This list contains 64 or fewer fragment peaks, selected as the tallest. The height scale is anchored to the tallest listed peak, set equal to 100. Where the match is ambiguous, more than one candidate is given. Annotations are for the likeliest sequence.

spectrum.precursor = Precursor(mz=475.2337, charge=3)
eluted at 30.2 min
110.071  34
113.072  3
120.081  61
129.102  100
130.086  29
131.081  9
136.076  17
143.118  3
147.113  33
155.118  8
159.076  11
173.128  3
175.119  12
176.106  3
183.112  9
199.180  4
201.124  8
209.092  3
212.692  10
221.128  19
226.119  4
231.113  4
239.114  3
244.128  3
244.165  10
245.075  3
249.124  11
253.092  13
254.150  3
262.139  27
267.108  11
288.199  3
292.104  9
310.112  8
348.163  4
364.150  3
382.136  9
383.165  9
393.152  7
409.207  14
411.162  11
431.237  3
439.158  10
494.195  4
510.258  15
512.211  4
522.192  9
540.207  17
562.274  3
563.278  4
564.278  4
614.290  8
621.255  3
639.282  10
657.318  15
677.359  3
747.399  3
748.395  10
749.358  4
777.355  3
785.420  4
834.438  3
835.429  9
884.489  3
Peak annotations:
* 110.071 = imm(H)
* 120.081 = imm(F)
* 129.102 = y1-H2O
* 130.086 = y1-NH3
* 131.081 = a2
* 147.113 = y1
* 159.076 = b2
* 221.128 = int(FT-CO)
* 231.113 = int(FT-H2O)
* 239.114 = int(HE-CO)
* 244.128 = y2-H2O
* 249.124 = int(FT)
* 253.092 = int(DH)
* 262.139 = y2
* 267.108 = int(HE)
* 310.112 = int(GDH)
* 364.150 = int(TFD)
* 382.136 = int(DHE)
* 383.165 = a4
* 393.152 = b4-H2O
* 409.207 = y3
* 411.162 = b4
* 439.158 = int(GDHE)
* 510.258 = y4
* 512.211 = a5
* 522.192 = b5-H2O
* 540.207 = b5
* 621.255 = b6-H2O
* 639.282 = b6
* 657.318 = y5
* 749.358 = b7-H2O
* 785.420 = y6
* 884.489 = y7
Ranked matches:
1. TGDHEVKFTFDK	99%
Elemental formula: C64H94N16O21 | Monoisotopic mass: 1422.6779 Da | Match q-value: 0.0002 | From protein: Microcin C transport system substrate-binding protein (SAMN04488557_0467, A0A1I7MVP6) | Location: 169-180

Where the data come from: Sample source (organism): Hyphomicrobium sp. MC8b. The sample: strain: MC8b; material: cells; medium: mineral minimal medium; time: exponential phase; genome: PRJEB40967. Digestion of the proteins employed trypsin. Data were collected on Q Exactive HF.